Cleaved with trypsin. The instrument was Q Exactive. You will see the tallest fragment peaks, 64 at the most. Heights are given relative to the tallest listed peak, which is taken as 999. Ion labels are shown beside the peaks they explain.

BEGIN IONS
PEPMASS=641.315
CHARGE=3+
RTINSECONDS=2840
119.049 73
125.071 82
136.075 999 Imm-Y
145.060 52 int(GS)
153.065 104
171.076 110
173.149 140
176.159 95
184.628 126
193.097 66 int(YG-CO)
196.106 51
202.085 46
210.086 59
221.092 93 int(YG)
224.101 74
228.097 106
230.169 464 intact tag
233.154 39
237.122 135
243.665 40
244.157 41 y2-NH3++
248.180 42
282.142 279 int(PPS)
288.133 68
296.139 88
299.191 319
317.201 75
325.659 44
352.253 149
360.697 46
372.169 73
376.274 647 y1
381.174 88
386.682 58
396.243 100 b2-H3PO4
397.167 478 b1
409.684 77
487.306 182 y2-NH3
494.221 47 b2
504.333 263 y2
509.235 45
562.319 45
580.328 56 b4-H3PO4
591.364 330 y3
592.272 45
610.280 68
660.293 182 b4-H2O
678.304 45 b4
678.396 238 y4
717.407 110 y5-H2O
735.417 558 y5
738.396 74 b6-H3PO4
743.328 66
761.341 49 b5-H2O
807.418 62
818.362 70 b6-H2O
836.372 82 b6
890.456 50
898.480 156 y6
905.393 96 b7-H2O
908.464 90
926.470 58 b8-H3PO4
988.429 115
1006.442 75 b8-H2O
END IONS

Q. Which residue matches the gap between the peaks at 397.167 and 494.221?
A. Taking the difference yields 97.054, in agreement with proline (P), residue mass 97.053.

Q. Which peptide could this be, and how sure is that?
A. [TMT6plex]-S[Phospho]PPSTGSTYGSSQK[TMT6plex]
Probability correct: 99%
Not ruled out: none close

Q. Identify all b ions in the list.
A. b1, b2, b4 and b6.